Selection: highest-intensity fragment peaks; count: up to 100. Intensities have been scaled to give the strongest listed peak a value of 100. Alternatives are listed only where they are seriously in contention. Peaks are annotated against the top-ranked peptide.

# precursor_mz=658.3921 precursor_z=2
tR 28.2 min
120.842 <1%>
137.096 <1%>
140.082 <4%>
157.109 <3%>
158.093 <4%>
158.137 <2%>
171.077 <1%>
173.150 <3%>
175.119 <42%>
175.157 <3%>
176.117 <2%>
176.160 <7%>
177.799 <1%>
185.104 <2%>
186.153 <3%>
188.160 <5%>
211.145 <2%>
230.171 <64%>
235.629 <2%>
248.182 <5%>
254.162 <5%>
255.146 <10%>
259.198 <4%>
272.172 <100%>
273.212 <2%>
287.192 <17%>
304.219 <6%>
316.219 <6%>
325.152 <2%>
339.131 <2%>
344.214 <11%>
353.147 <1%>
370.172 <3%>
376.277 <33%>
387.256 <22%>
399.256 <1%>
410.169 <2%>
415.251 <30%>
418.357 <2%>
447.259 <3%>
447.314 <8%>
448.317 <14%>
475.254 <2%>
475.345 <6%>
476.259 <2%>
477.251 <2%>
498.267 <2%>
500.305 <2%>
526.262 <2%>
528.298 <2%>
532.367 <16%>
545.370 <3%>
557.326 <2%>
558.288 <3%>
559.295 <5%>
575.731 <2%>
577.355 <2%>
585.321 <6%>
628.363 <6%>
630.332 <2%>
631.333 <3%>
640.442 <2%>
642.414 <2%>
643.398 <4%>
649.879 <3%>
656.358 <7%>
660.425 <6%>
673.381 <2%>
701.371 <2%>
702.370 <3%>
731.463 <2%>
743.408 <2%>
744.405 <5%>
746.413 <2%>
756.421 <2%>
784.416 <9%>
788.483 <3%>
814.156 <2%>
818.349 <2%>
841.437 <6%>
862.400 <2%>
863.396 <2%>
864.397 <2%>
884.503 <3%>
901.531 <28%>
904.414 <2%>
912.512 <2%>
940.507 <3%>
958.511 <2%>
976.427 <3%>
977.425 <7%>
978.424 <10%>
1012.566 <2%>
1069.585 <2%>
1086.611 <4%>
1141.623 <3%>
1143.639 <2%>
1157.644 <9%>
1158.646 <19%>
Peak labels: 230.171 (intact tag), 259.198 (a1), 287.192 (b1), 370.172 (int(QP(ox)GA)), 376.277 (y1), 387.256 (a2), 415.251 (b2), 475.345 (y2), 500.305 (a3), 526.262 (int(P(ox)GAQGV)), 528.298 (b3), 532.367 (y3), 557.326 (a4), 585.321 (b4), 628.363 (a5), 642.414 (y4-H2O), 643.398 (y4-NH3), 649.879 (prec-NH3 2+), 656.358 (b5), 660.425 (y4), 731.463 (y5), 756.421 (a6), 784.416 (b6), 788.483 (y6), 841.437 (b7), 884.503 (y7-NH3), 901.531 (y7), 912.512 (a8), 940.507 (b8), 1012.566 (y8-NH3)
Top candidate: (tmt)-GQP(ox)GAQGVK(tmt) [0.90]
Modified residues: a TMT 6/10/11-plex tag on the N-terminus, oxidation on P3 and a TMT 6/10/11-plex tag on K9 | Molecular formula: C51[13C]8H100N14[15N]2O17 | Error: +2.7 ppm | Matched intensity: 44% | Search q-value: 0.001 | Protein's organism: Mus musculus | Precursor neutral mass: 1314.770 Da

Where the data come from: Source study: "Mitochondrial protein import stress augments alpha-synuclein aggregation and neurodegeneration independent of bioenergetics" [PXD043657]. Sample from Mus musculus. Experimental condition: material: spinal cord, Triton X-100 insoluble fraction; extract: 0.5% Triton X-100 insoluble fraction. Proteins were cut into peptides with trypsin. Acquisition instrument: Orbitrap Fusion Lumos.